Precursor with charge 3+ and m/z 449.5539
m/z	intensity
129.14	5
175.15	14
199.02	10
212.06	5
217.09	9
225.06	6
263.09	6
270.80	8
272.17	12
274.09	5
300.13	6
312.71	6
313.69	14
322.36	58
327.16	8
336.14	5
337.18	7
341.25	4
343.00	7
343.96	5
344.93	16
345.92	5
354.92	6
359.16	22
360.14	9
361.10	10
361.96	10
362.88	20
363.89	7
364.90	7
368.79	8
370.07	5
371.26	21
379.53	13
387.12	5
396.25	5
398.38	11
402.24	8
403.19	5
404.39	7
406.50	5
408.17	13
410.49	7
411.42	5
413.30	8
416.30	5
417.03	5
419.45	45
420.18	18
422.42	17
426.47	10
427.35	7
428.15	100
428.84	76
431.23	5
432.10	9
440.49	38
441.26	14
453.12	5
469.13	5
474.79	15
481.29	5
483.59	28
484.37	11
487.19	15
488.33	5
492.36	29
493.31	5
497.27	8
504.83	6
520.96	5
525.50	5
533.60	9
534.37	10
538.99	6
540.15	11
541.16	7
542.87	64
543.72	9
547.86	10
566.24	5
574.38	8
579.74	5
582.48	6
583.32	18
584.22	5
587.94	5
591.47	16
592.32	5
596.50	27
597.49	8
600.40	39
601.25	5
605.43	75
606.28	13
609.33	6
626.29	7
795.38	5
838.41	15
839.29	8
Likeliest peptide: M[+15.9949]DTQPDRKPSR
How sure: very strong, 99%
Next best: -
Modifications: oxidation on M1; Elemental formula: C53H91N19O20S; Share of listed intensity explained: 30%; Cleavages seen: 7 of 10; Neutral mass: 1345.640 Da
Peak identities: {"y7++": 428.15, "y9++": 542.87, "y5++": 322.36, "y7-H2O++": 419.45, "y10++": 600.40, "y8++ or b4": 492.36, "y3": 359.16, "y4": 487.19, "y1": 175.15, "b2": 263.09, "y4 isotope": 488.33, "a3": 336.14}

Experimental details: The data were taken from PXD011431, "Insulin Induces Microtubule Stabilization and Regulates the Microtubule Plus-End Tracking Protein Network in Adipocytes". The study's record names Rattus norvegicus and Mus musculus. Fragment m/z values are accurate only to about 0.5.